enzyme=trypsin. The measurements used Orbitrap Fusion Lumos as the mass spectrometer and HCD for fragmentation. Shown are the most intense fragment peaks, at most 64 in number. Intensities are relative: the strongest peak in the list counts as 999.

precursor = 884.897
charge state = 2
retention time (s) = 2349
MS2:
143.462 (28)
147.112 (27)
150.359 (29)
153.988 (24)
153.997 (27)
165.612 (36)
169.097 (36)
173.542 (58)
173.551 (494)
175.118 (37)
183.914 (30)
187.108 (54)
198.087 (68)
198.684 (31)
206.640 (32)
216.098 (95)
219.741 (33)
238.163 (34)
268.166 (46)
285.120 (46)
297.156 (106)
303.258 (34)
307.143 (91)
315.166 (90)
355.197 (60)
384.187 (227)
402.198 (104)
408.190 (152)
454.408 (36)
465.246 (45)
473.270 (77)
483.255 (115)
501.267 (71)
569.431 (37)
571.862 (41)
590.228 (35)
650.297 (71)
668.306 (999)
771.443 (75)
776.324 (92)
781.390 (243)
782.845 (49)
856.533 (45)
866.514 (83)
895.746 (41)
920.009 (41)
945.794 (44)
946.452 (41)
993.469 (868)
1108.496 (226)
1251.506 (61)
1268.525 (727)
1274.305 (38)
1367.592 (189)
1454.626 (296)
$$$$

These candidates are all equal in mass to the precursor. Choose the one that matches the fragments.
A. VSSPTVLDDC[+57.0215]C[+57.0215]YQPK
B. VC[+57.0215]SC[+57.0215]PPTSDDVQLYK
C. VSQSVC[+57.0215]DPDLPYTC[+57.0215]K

Selected: C, VSQSVC[+57.0215]DPDLPYTC[+57.0215]K. Matched b and y fragment ions: 2 for A, 1 for B and 15 for C.

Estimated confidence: very high
Annotated peaks: y1 = 147.11, b2-H2O = 169.10, b2 = 187.11, int SQ-H2O = 198.09, int SQ = 216.10, b3-H2O = 297.16, y2 = 307.14, b3 = 315.17, b4-H2O = 384.19, b4 = 402.20, y3 = 408.19, a5 = 473.27, b5-H2O = 483.26, b5 = 501.27, y5-H2O = 650.30, y5 = 668.31, b7 = 776.32, y6 = 781.39, y13-H2O++ = 782.85, y8 = 993.47, y9 = 1108.50, y10-NH3 = 1251.51, y10 = 1268.53, y11 = 1367.59, y12 = 1454.63